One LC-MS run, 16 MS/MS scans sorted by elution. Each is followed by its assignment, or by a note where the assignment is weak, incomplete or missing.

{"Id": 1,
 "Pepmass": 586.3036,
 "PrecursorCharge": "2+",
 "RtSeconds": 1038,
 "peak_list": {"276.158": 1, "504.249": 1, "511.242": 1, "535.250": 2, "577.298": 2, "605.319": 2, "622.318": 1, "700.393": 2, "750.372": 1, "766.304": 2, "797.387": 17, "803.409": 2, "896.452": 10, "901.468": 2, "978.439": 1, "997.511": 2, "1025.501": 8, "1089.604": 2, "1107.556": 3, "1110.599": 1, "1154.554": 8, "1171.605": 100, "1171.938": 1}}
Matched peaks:
  276.16 y2
  504.25 b10-18^2
  577.30 precursor-18^2
  797.39 b8
  896.45 b9
  901.47 y9
  997.51 a10
  1025.50 b10
  1171.61 precursor
Suggested sequence: NRVPSAGDVEK, probability 90%
Share of listed intensity explained: 83% | Cleavages seen: 4 of 10 | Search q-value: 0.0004 | Taxon: Homo sapiens

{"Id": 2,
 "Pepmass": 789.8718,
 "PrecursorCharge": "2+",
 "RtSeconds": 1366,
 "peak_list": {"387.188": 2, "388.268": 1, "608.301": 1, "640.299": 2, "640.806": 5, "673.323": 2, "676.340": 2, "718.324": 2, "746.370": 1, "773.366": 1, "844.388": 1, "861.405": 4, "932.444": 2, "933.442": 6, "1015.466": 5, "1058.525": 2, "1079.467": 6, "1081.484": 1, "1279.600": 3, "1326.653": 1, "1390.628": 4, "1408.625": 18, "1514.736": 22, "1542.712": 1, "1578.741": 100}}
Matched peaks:
  387.19 b4
  608.30 y11-64^2
  640.30 y11^2
  844.39 y7-17
  861.41 y7
  932.44 y8
  1079.47 y9
  1279.60 y11
  1390.63 y12-18
  1408.63 y12
  1578.74 precursor
Suggested sequence: AVESLM(ox)AANEEKDR, probability 90%
Share of listed intensity explained: 73% | Cleavages seen: 6 of 13 | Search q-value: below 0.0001 | Taxon: Homo sapiens

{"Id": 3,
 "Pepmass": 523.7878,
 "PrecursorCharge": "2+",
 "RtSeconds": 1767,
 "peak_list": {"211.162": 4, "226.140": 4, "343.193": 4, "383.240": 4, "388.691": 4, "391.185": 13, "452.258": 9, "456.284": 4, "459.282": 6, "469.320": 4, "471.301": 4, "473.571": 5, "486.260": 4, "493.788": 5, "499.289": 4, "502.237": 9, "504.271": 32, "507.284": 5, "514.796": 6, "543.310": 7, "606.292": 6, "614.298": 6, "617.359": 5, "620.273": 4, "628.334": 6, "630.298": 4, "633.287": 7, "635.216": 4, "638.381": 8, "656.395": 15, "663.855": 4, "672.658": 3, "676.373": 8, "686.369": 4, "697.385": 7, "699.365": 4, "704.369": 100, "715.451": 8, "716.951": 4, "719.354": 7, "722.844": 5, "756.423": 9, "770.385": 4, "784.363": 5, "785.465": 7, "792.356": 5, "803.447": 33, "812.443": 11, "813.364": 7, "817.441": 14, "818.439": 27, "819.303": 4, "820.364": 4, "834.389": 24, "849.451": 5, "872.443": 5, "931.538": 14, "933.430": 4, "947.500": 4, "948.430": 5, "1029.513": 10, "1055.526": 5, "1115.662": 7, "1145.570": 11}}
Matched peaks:
  343.19 b3
  391.19 y3
  486.26 y4-18
  504.27 y4
  543.31 b5
  617.36 y5
  638.38 b6-18
  656.40 b6
  686.37 y6-18
  704.37 y6
  803.45 y7
  931.54 y8
Suggested sequence: DKVSLIKDE, probability 99%
Share of listed intensity explained: 41% | Cleavages seen: 6 of 8 | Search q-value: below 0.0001 | Taxon: Homo sapiens

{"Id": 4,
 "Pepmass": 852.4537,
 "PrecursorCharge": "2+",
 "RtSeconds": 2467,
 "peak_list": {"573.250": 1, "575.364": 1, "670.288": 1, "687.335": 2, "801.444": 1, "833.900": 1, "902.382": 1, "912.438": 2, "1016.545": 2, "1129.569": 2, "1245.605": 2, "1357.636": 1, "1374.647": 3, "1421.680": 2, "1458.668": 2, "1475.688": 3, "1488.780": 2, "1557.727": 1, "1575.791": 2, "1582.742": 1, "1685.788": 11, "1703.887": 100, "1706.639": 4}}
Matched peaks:
  575.36 y5
  687.34 b13^2
  912.44 b9-18
  1129.57 b11
  1488.78 y14
  1575.79 y15
Suggested sequence: KSTGPTQETQAPFIAK, probability 90%
Share of listed intensity explained: 8% | Cleavages seen: 4 of 15 | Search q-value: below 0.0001 | Taxon: Homo sapiens

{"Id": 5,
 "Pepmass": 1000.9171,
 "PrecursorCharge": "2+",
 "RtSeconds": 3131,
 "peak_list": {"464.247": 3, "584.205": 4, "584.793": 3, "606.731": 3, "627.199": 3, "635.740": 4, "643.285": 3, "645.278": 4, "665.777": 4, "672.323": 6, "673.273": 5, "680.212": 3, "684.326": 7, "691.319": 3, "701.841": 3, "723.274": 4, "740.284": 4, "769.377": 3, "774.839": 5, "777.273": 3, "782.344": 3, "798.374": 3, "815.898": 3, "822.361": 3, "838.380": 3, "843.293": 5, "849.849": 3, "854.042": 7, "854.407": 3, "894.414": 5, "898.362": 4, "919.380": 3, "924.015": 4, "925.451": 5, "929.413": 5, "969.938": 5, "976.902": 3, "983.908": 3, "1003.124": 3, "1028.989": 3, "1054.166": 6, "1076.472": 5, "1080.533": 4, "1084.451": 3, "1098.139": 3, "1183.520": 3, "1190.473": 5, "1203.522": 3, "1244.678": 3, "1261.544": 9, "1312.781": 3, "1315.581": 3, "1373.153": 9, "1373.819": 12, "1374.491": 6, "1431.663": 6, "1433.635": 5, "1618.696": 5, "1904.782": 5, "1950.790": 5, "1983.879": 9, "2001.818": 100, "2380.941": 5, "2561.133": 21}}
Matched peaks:
  464.25 y4
  627.20 b6
  684.33 y6
  740.28 b7
  798.37 y7
  1261.54 y11
  1431.66 y13
Suggested sequence: GSM(ox)YDGLADNYNYGTTSR, probability 90%
Share of listed intensity explained: 9% | Cleavages seen: 6 of 17 | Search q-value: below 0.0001 | Taxon: Homo sapiens

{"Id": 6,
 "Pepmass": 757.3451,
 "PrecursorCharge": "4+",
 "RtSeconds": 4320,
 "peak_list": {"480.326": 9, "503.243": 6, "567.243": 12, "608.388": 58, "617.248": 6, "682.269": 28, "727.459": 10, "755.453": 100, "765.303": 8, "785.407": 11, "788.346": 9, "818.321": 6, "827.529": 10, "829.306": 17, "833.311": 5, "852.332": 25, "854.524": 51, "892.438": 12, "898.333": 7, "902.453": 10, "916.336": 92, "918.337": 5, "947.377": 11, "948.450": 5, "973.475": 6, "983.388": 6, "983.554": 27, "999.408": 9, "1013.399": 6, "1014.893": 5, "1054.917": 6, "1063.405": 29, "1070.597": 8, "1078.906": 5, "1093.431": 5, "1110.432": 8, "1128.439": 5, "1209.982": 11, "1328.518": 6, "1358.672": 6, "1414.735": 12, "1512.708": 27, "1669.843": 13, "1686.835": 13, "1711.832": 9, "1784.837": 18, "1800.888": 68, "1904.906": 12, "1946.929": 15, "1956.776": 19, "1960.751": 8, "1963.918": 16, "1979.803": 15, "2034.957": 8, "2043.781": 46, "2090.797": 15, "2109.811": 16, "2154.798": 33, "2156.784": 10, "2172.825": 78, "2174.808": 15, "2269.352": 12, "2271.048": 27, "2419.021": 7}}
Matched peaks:
  480.33 b4
  503.24 y5-64
  567.24 y5
  608.39 b5
  682.27 y6
  727.46 a6
  755.45 b6
  765.30 y7-64
  829.31 y7
  852.33 y8-64
  854.52 b7
  892.44 b16-17^2
  898.33 y8-18
  916.34 y8
  973.48 b17-18^2
  983.55 b8
  999.41 y9-64
  1013.40 y18-18^2
  1063.41 y9
  1070.60 b9
  1209.98 y21^2
  1686.84 b15
  1800.89 b16
  1946.93 b17-17
  1956.78 y17
  1963.92 b17
  2043.78 y18
  2154.80 y19-18
  2172.83 y19
Suggested sequence: RPIIQFVESGDDKNSNYFSM(ox)DSM(ox)EGK, probability 99%
Share of listed intensity explained: 70% | Cleavages seen: 13 of 25 | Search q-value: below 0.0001 | Taxon: Homo sapiens

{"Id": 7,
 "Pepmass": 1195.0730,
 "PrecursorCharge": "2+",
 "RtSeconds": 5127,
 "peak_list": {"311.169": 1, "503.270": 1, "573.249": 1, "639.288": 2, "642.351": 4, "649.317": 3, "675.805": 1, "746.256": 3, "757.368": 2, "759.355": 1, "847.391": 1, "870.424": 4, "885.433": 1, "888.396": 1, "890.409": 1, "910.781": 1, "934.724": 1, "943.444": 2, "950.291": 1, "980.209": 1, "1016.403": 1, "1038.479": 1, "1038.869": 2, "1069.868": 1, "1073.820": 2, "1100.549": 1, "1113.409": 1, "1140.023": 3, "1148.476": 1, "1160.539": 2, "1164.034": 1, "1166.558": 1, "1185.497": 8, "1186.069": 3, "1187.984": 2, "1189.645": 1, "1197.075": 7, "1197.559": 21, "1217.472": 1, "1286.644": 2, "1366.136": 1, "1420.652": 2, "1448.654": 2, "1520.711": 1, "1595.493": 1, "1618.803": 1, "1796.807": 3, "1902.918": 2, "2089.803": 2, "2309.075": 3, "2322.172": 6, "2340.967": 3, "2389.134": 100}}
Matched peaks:
  642.35 y5
  757.37 y6
  870.42 b9
  885.43 y8
  943.44 y18-17^2
  1160.54 y11
  1186.07 precursor-18^2
  1286.64 b13
  1420.65 y13
  1618.80 y15
  1902.92 y18
  2389.13 precursor
Suggested sequence: EAQASGLNVVM(ox)LGM(ox)AGADPEQLR, probability 90%
Share of listed intensity explained: 55% | Cleavages seen: 9 of 22 | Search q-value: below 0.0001 | Taxon: Homo sapiens

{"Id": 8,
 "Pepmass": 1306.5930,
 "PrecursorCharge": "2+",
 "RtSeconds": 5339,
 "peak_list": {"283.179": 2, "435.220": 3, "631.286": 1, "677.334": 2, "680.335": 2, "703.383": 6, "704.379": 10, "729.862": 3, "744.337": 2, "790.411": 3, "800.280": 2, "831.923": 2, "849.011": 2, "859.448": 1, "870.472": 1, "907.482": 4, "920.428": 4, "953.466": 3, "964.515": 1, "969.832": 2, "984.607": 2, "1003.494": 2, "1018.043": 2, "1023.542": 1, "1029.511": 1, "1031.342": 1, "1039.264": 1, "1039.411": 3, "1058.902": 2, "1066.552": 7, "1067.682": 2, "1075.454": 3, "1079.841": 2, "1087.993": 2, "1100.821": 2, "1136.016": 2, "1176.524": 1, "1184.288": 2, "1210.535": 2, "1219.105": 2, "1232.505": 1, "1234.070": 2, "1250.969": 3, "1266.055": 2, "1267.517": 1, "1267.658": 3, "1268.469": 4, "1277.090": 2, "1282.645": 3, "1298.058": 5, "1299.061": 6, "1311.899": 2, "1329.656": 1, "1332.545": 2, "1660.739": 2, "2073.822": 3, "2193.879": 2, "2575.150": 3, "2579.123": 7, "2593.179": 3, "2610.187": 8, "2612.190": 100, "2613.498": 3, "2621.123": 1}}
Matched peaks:
  703.38 y6
  790.41 y7
  953.47 y8
  1066.55 y9
  1176.52 y21-18^2
  1332.55 b12
  2612.19 precursor
Suggested sequence: LENEGSDEDIETDVLYSPQM(ox)ALK, probability 60%

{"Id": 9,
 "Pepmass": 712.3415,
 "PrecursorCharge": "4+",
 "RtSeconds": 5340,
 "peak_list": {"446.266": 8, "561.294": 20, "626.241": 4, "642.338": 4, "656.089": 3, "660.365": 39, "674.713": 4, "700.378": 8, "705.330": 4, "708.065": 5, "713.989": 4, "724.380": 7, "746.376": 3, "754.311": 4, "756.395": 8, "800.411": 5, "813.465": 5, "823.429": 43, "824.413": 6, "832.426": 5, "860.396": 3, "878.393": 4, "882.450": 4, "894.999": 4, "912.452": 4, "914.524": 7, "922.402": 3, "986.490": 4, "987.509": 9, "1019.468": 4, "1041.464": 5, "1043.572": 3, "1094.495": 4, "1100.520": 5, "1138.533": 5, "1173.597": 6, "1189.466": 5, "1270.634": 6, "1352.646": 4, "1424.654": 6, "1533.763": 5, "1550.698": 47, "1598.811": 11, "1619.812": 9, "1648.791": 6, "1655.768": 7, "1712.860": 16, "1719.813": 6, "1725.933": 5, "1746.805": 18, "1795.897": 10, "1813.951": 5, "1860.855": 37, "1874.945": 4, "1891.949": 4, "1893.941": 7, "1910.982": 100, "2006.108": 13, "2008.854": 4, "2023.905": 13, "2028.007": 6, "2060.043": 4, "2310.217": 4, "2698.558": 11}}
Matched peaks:
  446.27 y4
  561.29 y5
  660.37 y6
  823.43 y7
  922.40 b17-17^2
  986.49 y8
  1041.46 b9
  1100.52 y9
  1550.70 b14
  1746.81 b16
  1860.86 b17
  2023.91 b18
Suggested sequence: SM(ox)KFVDGLM(ox)IHSGDPVNYYVDTAVR, probability 90%
Share of listed intensity explained: 38% | Cleavages seen: 8 of 24 | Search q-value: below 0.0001 | Taxon: Homo sapiens

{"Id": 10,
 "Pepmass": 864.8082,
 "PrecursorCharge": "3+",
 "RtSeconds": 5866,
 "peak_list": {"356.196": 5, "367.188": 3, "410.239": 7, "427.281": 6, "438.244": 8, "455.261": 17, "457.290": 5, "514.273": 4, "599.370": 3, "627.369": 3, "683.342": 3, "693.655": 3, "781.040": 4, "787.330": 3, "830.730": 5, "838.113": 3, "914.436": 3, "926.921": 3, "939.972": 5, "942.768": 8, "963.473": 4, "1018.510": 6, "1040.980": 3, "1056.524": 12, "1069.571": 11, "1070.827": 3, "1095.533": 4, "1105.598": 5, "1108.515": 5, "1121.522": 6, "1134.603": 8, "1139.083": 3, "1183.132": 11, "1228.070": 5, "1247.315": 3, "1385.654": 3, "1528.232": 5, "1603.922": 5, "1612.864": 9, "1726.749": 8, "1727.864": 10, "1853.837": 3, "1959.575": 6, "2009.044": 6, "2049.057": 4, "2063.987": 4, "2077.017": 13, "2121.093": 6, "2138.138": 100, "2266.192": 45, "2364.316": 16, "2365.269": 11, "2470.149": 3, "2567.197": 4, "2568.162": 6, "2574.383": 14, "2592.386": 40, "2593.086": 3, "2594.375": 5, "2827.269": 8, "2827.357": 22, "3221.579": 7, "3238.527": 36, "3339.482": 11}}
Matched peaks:
  455.26 b5
  1069.57 y21^2
  1183.13 y24^2
  1612.86 y16
  2121.09 y21-17
  2138.14 y21
  2266.19 y23
  2365.27 y24
  2592.39 precursor
Suggested sequence: LNVGAPDVTLRGPSLQGDLAVSGDIK, probability 60%

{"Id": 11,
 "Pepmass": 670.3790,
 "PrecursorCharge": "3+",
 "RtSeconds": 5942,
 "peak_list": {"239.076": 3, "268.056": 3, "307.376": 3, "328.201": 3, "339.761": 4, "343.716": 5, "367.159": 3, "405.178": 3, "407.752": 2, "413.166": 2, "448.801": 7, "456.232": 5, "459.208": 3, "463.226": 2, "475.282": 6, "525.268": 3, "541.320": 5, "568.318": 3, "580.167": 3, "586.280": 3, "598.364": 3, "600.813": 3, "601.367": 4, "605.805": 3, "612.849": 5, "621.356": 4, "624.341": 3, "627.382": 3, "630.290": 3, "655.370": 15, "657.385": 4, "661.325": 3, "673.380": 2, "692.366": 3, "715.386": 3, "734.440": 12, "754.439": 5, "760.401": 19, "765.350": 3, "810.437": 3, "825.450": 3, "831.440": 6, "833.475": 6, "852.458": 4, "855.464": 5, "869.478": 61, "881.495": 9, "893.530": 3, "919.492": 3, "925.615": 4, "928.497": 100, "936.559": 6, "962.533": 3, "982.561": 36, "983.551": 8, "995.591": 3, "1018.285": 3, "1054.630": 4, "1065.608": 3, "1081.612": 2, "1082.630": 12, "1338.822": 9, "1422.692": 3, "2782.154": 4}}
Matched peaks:
  328.20 b6^2
  456.23 y8-17^2
  541.32 b10^2
  598.36 b5
  673.38 y5
  760.40 y6
  831.44 y7
  852.46 b8-17
  869.48 b8
  928.50 y8
  982.56 b9
Suggested sequence: RILSQGVDLVPASAQLWR, probability 90%
Share of listed intensity explained: 52% | Cleavages seen: 8 of 17 | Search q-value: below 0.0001 | Taxon: Homo sapiens

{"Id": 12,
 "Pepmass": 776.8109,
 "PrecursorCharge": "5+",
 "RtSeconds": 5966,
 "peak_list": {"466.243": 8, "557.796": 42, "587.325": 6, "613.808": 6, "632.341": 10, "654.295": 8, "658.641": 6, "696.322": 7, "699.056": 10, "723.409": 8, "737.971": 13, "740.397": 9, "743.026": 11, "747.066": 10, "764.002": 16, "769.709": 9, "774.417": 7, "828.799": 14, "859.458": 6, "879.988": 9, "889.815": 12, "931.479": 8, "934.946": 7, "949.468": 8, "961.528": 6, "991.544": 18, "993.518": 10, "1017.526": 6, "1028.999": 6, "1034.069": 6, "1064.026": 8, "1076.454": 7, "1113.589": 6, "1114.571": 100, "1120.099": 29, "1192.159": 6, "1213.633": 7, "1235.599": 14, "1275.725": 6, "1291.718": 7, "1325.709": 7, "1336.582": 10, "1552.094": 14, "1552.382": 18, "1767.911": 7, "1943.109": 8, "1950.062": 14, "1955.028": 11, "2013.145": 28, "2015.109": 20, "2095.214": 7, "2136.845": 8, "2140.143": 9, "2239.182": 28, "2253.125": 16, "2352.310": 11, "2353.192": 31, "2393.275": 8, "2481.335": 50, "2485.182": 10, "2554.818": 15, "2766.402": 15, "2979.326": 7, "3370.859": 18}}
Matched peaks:
  557.80 y11^2
  747.07 b23^3
  859.46 y8
  889.82 b27^3
  1017.53 y10
  1114.57 y11
  1120.10 b23^2
  1213.63 y12
  1325.71 b27-17^2
  1943.11 b20
  2239.18 b23
  2352.31 b24
  2393.28 y23
  2481.34 b25
Suggested sequence: VSAPEVSVGHKGGKPGLTIQAPQLEVSVPSANIEGLEGK, probability 60%

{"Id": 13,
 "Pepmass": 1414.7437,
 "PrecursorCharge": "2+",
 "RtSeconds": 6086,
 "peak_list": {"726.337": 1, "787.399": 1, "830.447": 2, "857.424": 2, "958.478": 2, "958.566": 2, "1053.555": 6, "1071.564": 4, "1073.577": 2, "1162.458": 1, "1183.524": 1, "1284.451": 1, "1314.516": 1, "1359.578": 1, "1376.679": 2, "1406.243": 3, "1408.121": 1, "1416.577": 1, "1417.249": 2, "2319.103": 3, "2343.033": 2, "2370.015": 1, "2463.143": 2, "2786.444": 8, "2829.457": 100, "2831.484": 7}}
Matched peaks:
  726.34 b7-18
  857.42 b8
  958.48 b9
  1053.56 b10-18
  1071.56 b10
  1406.24 precursor-17^2
Suggested sequence: LATQSNEITIPVTFESRAQLGGPEAAK, probability 60%

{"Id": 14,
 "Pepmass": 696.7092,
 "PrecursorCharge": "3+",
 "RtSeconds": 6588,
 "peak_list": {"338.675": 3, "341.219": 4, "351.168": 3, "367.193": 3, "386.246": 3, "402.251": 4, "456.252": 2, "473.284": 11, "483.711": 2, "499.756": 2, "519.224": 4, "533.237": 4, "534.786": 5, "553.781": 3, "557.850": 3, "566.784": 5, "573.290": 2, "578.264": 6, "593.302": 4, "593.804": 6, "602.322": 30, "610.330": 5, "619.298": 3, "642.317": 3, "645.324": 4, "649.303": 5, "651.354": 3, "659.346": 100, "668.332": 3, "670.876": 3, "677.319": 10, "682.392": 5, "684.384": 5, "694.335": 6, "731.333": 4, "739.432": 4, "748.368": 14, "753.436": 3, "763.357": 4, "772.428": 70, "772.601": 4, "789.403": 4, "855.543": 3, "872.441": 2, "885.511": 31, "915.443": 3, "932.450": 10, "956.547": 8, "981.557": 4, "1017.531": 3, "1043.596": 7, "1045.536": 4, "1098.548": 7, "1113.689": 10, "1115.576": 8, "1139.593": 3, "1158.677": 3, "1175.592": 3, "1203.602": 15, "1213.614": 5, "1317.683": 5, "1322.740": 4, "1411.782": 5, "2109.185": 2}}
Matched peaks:
  402.25 y4
  456.25 y5-17
  473.28 y5
  566.78 b11^2
  578.26 b5
  593.30 b12-18^2
  593.80 b12-17^2
  602.32 y6
  642.32 y7-17
  659.35 y7
  670.88 y14^2
  677.32 b6
  731.33 b7-17
  748.37 b7
  772.43 y8
  885.51 y9
  932.45 b9
  956.55 y10
  1017.53 a10
  1043.60 y11
  1045.54 b10
  1203.60 b12
  1322.74 y14-18
  1411.78 y15
Suggested sequence: SKM(ox)SQVAPSLSALIGEAVGAR, probability 99%
Share of listed intensity explained: 70% | Cleavages seen: 12 of 20 | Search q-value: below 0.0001 | Taxon: Homo sapiens

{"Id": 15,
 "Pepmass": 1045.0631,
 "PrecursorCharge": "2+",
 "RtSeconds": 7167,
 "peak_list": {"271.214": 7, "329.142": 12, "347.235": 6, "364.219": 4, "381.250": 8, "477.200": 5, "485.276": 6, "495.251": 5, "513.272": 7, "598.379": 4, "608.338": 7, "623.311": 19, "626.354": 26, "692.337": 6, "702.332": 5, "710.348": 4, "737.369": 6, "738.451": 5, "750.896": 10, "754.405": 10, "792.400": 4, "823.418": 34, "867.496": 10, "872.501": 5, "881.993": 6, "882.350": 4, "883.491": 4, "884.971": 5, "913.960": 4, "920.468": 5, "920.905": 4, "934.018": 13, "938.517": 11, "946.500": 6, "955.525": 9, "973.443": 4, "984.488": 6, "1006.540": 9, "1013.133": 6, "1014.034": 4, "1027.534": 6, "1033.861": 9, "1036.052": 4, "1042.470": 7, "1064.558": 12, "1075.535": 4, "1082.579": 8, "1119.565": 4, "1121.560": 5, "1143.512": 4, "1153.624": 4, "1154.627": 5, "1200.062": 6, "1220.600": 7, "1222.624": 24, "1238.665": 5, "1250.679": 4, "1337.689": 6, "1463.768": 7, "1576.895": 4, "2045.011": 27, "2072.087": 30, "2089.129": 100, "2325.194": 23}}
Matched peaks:
  485.28 a4
  513.27 b4
  608.34 b5-18
  626.35 b5
  737.37 b12-18^2
  867.50 b7
  1006.54 y8
  1036.05 precursor-18^2
  1222.62 y10
  1337.69 b11-17
  1463.77 y12
Suggested sequence: REVQLLQESDRHPNVLR, probability 90%
Share of listed intensity explained: 18% | Cleavages seen: 4 of 16 | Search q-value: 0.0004 | Taxon: Homo sapiens

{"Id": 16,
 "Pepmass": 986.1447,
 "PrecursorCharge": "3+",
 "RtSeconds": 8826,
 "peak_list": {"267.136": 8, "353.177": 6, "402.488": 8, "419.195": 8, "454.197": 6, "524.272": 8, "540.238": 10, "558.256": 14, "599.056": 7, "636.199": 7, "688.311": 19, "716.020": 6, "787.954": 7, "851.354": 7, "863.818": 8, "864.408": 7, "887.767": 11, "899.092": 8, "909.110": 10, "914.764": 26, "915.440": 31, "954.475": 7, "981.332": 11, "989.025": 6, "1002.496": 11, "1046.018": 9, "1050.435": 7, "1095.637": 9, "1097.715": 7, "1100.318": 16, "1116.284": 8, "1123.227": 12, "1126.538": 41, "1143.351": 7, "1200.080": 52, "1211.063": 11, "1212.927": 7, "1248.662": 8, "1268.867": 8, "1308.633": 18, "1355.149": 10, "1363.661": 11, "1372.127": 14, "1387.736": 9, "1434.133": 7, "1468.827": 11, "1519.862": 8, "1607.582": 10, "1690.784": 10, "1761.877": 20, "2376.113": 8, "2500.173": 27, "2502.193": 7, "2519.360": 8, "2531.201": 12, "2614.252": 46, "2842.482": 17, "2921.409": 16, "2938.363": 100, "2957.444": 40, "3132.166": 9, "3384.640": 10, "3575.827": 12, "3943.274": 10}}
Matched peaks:
  540.24 b5-18
  558.26 b5
  851.35 b7-17
  1126.54 y20^2
  1200.08 y21^2
  1690.78 y15
  1761.88 y16
  2500.17 y22
  2614.25 y23
Suggested sequence: DVQNTFYDIVAELGAM(ox)EHAQAVDYIK, probability 60%

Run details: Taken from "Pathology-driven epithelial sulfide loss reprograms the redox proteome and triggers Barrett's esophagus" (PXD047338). Taxonomy: Homo sapiens. Conditions of this sample: material: esophageal biopsy. Enzyme used for proteolysis: trypsin. Data were collected on timsTOF Pro 2.